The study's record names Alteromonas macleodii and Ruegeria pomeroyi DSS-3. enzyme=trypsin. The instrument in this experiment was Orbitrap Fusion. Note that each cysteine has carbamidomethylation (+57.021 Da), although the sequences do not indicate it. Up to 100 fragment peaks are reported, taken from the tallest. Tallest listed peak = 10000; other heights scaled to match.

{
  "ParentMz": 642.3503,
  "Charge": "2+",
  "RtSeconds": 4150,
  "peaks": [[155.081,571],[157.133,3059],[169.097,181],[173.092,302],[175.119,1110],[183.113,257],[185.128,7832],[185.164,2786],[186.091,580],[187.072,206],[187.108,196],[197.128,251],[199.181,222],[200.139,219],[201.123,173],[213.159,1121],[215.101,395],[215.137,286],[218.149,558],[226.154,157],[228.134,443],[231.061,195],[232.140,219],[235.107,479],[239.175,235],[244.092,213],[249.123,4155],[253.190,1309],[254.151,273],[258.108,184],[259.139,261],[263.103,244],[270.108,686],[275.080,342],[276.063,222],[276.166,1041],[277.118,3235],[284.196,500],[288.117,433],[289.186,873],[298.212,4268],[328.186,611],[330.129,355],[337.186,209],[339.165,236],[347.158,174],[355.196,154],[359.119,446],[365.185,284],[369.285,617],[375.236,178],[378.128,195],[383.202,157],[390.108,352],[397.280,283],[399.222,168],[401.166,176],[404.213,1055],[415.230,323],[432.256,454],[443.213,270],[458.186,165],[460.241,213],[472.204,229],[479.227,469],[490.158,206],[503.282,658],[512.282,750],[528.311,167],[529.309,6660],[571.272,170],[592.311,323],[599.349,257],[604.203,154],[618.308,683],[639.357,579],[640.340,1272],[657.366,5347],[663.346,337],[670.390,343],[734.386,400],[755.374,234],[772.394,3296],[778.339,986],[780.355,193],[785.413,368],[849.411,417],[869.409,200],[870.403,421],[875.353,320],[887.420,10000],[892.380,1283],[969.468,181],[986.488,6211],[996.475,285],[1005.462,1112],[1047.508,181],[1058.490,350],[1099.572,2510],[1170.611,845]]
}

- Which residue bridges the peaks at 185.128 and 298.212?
  gap=113.084; residue=leucine or isoleucine (L/I); residue mass=113.084

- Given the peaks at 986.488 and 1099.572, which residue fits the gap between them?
  Difference 113.084, in line with leucine or isoleucine (L/I) (residue mass 113.084).

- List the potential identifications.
  LALVDDQPGVTR
Est. probability: 99%

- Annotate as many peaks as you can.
  155.08: PG internal
157.13: a2+
175.12: y1+
183.11: VT-H2O internal
185.13: b2+
185.16: LV-CO internal
187.11: VD-CO internal
201.12: VT internal
213.16: LV internal
215.10: VD internal
231.06: DD internal
244.09: DQ internal
254.15: PGV internal
259.14: y2-NH3+
276.17: y2+
284.20: ALV internal
298.21: b3+
328.19: LVD internal
330.13: VDD internal
355.20: PGVT internal
359.12: DDQ internal
369.29: a4+
375.24: y3+
397.28: b4+
399.22: ALVD internal
415.23: y4-NH3+
432.26: y4+
443.21: LVDD internal
458.19: VDDQ internal
512.28: y5-NH3+
529.31: y5+
639.36: y6-H2O+
640.34: y6-NH3+
657.37: y6+
755.37: y7-NH3+
772.39: y7+
869.41: y8-H2O+
887.42: y8+
969.47: y9-NH3+
986.49: y9+
1099.57: y10+
1170.61: y11+
Likely interfering peptide: FELNCDVDAAK, 2+, precursor 641.29. Ions: y2+ 218.15, b2+ 277.12, y3+ 289.19, y4+ 404.21, y5+ 503.28, y6+ 618.31, y7+ 778.34, y8+ 892.38, y9+ 1005.46